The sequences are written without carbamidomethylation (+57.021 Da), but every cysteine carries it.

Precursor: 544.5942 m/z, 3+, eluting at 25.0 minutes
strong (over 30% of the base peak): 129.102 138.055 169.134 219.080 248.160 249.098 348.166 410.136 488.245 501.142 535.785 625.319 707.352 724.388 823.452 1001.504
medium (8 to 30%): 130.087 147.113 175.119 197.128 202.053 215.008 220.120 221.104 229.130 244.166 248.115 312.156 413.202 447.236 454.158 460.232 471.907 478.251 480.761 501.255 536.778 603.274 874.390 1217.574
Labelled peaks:
mz,ion
175.119,y1 +R
1001.504,y10
501.255,y10²⁺
1217.574,y12 +DT
707.352,y14²⁺ +PV
471.907,y14³⁺
219.080,b2 +AM(ox)
Proposed peptide: AM(ox)PVDTPTGDAAGKER
Reliability: 70%

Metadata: The specimen is from Ectocarpus siliculosus. Experimental condition: strain: Ec32; material: histones from isolated nuclei; extract: acid-extracted histones, SDS-PAGE gel band, protease digest. The peptides come from proteins digested with trypsin. MS/MS on Q Exactive HF-X, fragmentation by HCD.